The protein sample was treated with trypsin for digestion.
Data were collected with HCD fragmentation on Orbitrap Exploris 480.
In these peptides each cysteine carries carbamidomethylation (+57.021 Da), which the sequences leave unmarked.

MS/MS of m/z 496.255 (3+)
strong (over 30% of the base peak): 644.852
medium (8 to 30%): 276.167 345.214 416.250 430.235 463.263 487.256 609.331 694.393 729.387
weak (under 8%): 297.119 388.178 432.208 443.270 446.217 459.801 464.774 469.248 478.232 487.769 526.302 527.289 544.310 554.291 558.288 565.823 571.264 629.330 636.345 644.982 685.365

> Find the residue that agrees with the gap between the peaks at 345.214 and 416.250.
The peaks are 71.036 apart, matching alanine (A) with residue mass 71.037.

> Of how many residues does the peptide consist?
15 residues.

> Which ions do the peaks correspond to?
345.214: y3 +PTK
416.250: y4 +A
544.310: y5 +Q
729.387: y7 +GQ
388.178: b4
487.256: b5 +V
558.288: b6 +A
629.330: b7 +A
526.302: y5-H2O
527.289: y5-NH3
469.248: b5-H2O

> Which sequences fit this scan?
ASTQVAAEGQQAPTK - 99%

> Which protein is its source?
Phosphoenolpyruvate carboxykinase [GTP] (pckG, A0AAE6KWQ7), residues 2 to 16.